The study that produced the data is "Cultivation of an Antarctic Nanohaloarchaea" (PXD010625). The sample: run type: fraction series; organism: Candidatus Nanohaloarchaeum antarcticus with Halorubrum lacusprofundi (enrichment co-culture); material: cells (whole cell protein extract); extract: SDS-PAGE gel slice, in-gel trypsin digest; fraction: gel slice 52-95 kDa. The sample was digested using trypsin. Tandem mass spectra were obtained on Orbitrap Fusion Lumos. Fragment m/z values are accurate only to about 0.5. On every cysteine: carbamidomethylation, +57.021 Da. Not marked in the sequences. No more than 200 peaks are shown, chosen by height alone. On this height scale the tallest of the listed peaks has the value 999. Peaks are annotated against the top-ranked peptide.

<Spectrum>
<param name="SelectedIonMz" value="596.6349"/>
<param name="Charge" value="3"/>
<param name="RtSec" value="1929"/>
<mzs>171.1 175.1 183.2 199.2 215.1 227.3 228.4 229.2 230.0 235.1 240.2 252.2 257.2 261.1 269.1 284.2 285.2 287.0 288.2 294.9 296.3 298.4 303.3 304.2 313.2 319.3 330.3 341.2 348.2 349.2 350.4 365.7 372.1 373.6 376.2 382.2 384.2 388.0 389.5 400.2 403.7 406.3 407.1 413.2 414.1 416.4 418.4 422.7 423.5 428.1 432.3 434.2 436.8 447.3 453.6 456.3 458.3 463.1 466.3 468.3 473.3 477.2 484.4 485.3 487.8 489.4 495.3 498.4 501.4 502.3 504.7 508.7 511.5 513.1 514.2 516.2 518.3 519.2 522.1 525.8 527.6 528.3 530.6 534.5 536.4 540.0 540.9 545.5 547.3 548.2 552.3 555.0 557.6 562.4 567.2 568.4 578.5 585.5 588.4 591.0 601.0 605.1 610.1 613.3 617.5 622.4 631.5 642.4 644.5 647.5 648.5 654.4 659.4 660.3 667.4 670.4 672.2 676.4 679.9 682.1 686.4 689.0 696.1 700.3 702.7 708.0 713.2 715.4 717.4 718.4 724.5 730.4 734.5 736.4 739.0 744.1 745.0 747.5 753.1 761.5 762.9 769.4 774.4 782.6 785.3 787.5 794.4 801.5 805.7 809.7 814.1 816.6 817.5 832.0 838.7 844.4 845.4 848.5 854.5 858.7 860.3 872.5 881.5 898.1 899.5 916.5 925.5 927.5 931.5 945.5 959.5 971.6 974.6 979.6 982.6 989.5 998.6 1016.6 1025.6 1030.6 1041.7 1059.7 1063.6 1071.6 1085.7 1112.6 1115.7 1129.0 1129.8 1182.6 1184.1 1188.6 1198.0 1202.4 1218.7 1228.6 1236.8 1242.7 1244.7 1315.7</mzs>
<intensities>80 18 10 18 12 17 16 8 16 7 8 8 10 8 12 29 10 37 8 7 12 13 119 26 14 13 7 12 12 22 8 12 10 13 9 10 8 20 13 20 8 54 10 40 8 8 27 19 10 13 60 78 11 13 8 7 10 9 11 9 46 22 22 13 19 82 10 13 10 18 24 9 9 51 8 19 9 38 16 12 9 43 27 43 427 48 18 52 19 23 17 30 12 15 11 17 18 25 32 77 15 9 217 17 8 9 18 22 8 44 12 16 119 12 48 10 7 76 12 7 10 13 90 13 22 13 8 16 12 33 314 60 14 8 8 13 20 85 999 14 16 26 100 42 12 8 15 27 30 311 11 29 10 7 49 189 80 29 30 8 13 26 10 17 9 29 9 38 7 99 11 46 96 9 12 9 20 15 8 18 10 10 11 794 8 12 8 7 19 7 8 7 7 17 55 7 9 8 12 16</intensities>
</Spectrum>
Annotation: 303.3 -> y2 +KR, 418.4 -> y3 +D, 489.4 -> y4 +A, 588.4 -> y5 +V, 659.4 -> y6 +A, 774.4 -> y7 +D, 974.6 -> y9 +EA, 1071.6 -> y10 +P, 536.4 -> y10^2+, 1218.7 -> y11 +F, 610.1 -> y11^2+, 667.4 -> y12^2+ +D, 696.1 -> y13^2+ +G, 724.5 -> y14^2+ +G, 753.1 -> y15^2+ +G, 809.7 -> y16^2+ +L, 171.1 -> b2 +GL, 284.2 -> b3 +L, 642.4 -> y6-17, 660.3 -> y6 isotope
Putative peptide: GLLGGGDFPEADAVADKR (confidence 0.99)
Precursor error: -1.2 ppm; Matched intensity: 53%; Cleavages seen: 14 of 17; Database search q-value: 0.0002; Residues the ladder does not order: G1-L2, E10-A11, K17-R18